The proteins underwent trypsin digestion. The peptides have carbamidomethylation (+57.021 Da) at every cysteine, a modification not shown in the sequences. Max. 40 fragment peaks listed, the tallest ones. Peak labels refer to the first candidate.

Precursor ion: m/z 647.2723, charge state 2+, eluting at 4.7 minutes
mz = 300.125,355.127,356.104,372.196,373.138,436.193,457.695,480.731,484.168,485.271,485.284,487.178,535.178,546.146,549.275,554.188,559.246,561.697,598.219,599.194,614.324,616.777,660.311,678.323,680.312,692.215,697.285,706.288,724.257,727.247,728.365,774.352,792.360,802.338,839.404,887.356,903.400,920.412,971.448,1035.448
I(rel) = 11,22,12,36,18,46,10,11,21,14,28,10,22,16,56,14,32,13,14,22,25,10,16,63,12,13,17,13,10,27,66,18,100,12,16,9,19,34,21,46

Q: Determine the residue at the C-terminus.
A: Arginine, i.e. R.

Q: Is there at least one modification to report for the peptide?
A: Yep: oxidation on M9.

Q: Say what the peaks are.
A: 792.360 -> y6, 728.365 -> y6-CH4SO, 678.323 -> y5, 549.275 -> y4, 1035.448 -> y8, 436.193 -> y3, 372.196 -> y3-CH4SO, 920.412 -> y7, 727.247 -> b6-H2O, 614.324 -> y5-CH4SO, 599.194 -> b5-NH3, 484.168 -> b4-H2O, 971.448 -> y8-CH4SO, 903.400 -> y7-NH3, 774.352 -> y6-H2O, 660.311 -> y5-H2O, 356.104 -> b3-H2O

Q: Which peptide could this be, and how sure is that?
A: EEDQNELNM(+15.99)R (prob. 99%)

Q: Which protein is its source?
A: Cilia- and flagella-associated protein 91 (Cfap91, Q8BRC6), residues 303 to 312.

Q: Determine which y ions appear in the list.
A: y3, y4, y5, y6, y7 and y8.